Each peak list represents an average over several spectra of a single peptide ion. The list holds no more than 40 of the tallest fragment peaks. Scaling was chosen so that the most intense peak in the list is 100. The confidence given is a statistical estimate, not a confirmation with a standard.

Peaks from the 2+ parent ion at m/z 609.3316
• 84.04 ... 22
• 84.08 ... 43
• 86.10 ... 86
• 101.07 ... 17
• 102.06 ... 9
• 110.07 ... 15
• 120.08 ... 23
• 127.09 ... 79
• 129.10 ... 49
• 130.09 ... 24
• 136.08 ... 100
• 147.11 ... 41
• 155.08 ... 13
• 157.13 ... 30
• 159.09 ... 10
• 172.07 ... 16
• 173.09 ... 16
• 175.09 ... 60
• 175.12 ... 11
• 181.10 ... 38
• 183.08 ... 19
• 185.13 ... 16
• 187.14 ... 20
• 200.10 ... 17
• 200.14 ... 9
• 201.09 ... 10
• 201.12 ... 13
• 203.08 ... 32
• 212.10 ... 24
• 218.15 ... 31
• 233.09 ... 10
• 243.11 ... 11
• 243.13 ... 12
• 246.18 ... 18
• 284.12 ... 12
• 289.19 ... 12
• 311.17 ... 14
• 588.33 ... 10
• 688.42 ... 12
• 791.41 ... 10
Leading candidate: AMAQQSLLEVK
ID confidence: 90%
Also possible: none found
Mods: none
Formula: C52H92N14O17S
Monoisotopic mass: 1216.6486 Da
Bond coverage: 4 of 10
Assigned peaks: {"84.04": "E-18 immonium", "84.08": "K-17 immonium", "86.10": "L/I immonium", "101.07": "Q immonium", "102.06": "E immonium", "129.10": "y1-18", "130.09": "y1-17", "147.11": "y1", "175.09": "a2", "203.08": "b2", "246.18": "y2", "688.42": "y6"}

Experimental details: The sample was taken from Escherichia coli. Fragmented by HCD.